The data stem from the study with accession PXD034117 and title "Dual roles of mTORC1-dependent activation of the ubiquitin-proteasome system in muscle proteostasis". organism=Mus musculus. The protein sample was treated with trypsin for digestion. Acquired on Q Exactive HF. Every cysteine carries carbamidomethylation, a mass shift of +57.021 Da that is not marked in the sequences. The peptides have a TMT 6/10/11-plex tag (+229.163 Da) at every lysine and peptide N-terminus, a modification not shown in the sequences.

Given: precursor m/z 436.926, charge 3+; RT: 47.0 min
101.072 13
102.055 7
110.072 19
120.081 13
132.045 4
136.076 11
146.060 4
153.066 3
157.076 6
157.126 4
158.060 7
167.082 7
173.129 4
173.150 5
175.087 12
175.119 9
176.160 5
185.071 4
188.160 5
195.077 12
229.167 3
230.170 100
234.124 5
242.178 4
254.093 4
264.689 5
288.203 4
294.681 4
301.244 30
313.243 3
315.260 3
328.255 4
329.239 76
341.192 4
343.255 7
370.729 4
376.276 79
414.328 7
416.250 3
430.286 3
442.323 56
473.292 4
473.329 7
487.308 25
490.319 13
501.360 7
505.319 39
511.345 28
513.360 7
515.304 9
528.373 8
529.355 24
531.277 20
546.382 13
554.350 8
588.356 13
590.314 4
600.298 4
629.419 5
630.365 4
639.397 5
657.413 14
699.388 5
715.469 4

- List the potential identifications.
  VLSQM[Oxidation]EK (prob. 99%)

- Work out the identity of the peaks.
  immonium Q 101.072, immonium E 102.055, tag ion 230.170, a1 301.244, b1 329.239, y1 376.276, a2 414.328, b2 442.323, y2-H2O 487.308, a3 501.360, y2 505.319, b3-H2O 511.345, b3 529.355, y3-CH4SO 588.356, a4 629.419, b4-H2O 639.397, b4 657.413

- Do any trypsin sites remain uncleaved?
  No missed sites.

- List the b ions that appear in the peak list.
  b1, b2, b3 and b4.